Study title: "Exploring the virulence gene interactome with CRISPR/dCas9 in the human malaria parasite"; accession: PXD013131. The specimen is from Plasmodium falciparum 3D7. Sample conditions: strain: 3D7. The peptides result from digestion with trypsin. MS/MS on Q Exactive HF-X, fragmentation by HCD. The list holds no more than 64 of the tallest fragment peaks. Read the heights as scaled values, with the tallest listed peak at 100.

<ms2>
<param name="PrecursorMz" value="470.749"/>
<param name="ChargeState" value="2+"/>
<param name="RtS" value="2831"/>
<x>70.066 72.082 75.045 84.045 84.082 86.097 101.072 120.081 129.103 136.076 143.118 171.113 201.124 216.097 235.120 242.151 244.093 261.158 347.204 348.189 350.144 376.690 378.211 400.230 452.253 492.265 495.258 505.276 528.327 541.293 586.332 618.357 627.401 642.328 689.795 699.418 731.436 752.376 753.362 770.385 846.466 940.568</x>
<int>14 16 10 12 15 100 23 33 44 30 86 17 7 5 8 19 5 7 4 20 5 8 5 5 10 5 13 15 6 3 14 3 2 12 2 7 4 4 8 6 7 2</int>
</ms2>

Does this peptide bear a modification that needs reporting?
No reportable modification.

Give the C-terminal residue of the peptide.
That is lysine (K).

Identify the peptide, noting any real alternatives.
1. GIQFFSNK [99%]

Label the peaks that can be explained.
- 261.16: y2
- 348.19: y3
- 495.26: y4
- 642.33: y5
- 770.39: y6
- 171.11: b2
- 129.10: y1-H2O
- 752.38: y6-H2O
- 753.36: y6-NH3
- 376.69: y6-H2O^2
- 143.12: a2
- 242.15: internal IQ
- 84.05: imm Q-NH3
- 84.08: imm K-NH3
- 86.10: imm L/I
- 101.07: imm Q
- 120.08: imm F

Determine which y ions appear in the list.
y2, y3, y4, y5 and y6.

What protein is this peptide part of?
Inositol-3-phosphate synthase 1 (INO1, Q8I3Y8), residues 6 to 13.